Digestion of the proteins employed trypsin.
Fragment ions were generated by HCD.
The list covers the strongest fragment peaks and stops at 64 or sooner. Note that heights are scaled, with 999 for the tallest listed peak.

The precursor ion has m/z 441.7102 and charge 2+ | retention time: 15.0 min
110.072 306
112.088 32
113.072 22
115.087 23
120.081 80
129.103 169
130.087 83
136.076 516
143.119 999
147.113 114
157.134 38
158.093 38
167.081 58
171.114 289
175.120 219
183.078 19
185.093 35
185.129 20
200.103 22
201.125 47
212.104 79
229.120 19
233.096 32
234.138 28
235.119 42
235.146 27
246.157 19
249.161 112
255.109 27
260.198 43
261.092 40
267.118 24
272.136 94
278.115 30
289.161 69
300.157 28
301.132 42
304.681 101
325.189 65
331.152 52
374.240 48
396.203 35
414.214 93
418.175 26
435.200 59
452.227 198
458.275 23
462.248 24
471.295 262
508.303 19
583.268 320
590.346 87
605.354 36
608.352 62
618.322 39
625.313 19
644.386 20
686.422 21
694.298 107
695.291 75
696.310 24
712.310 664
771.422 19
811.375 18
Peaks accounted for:
- imm. R-NH3, 112.088
- imm. Y, 136.076
- a(2), 143.119
- y(1)-NH3, 158.093
- b(2), 171.114
- y(1), 175.120
- internal VE-CO, 201.125
- internal VE, 229.120
- internal EM-CO, 233.096
- internal EM, 261.092
- y(2)-NH3, 272.136
- internal YN, 278.115
- y(2), 289.161
- b(3), 300.157
- y(3)-NH3, 435.200
- y(3), 452.227
- y(4), 583.268
- y(5)-H2O, 694.298
- y(5)-NH3, 695.291
- y(5), 712.310
- y(6), 811.375
Candidate: AVEMYNR (secure, 99%)
Calculated monoisotopic mass: 881.4065 Da
Observed mass: 881.406 Da
Residues the ladder does not order: none